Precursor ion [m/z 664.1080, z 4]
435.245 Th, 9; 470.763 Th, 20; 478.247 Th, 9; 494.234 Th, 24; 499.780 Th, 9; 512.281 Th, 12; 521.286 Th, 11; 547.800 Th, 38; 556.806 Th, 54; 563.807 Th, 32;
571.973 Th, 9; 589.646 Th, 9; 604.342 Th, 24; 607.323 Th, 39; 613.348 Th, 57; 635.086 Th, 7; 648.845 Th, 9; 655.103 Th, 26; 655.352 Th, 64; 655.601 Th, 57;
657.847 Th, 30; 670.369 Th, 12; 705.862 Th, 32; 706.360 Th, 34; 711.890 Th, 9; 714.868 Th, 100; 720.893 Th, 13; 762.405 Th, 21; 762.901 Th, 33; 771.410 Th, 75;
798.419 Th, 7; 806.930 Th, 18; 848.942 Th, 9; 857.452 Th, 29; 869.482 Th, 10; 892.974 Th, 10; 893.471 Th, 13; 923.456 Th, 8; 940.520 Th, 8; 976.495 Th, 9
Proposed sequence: VPQRTSSIATALNTSGAGGSRPAQAVR (90%)
Mods: none
Monoisotopic mass: 2652.4056 Da
Intensity explained: 79%
Backbone bonds with an ion: 9 of 26
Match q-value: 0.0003
Stretches of unproven order: V1-I8, G16-A17, G18-R27
Labelled peaks:
* 499.78 = y10²⁺
* 563.81 = y12²⁺
* 607.32 = y13²⁺
* 657.85 = y14²⁺
* 714.87 = y15²⁺
* 771.41 = y16²⁺
* 806.93 = y17²⁺
* 857.45 = y18²⁺
* 571.97 = y18³⁺
* 892.97 = y19²⁺
* 869.48 = b8
* 435.25 = b8²⁺
* 940.52 = b9
* 470.76 = b9²⁺
* 521.29 = b10²⁺
* 556.81 = b11²⁺
* 613.35 = b12²⁺
* 670.37 = b13²⁺
* 720.89 = b14²⁺
* 648.85 = y14-H2O²⁺
* 705.86 = y15-H2O²⁺
* 706.36 = y15-NH3²⁺
* 762.41 = y16-H2O²⁺
* 762.90 = y16-NH3²⁺
* 798.42 = y17-NH3²⁺
* 848.94 = y18-NH3²⁺
* 512.28 = b10-H2O²⁺
* 547.80 = b11-H2O²⁺
* 604.34 = b12-H2O²⁺
* 711.89 = b14-H2O²⁺
* 893.47 = y19²⁺ isotope

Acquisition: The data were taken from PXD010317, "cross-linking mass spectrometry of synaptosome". The analysed material came from Mus musculus. The sample: run type: fraction series; strain: C57BL/6; material: hippocampus; extract: synaptosome fraction; treatment: DSSO cross-linking; fraction: SCX fraction 17. Peptides were generated by digestion with trypsin. Data were collected with CID fragmentation on LTQ Orbitrap Elite.